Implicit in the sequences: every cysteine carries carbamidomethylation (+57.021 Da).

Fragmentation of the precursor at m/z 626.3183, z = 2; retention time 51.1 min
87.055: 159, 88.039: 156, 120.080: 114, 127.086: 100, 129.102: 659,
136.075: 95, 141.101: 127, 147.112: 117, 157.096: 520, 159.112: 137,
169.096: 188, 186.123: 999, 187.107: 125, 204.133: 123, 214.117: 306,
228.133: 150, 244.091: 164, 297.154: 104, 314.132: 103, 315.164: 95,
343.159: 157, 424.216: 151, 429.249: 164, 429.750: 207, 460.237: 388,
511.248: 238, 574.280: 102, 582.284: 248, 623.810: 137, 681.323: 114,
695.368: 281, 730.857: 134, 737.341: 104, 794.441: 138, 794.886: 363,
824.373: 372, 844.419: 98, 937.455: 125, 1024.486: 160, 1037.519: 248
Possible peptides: {"GVASLSYNPTDK": "90%"}
PTMs: none | Formula: C54H86N14O20 | Cleavages seen: 8 of 11 | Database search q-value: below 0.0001 | Precursor neutral mass: 1250.622 Da | Order not fixed by the main ion series: G1-V2, P9-D11
Ions assigned: 129.102 = a2, 157.096 = b2, 460.237 = y4, 824.373 = y7, 1024.486 = y9, 87.055 = imm(N), 88.039 = imm(D), 228.133 = b3, 937.455 = y8, 147.112 = y1, 297.154 = b4-H2O, 737.341 = y6, 314.132 = internal PTD, 574.280 = y5, 136.075 = imm(Y), 315.164 = b4

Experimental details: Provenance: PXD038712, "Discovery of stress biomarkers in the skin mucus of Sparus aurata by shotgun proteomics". Source species: Sparus aurata. Conditions of this sample: material: skin mucus; treatment: hypoxia. Protease for the digest: trypsin. The instrument was Q Exactive.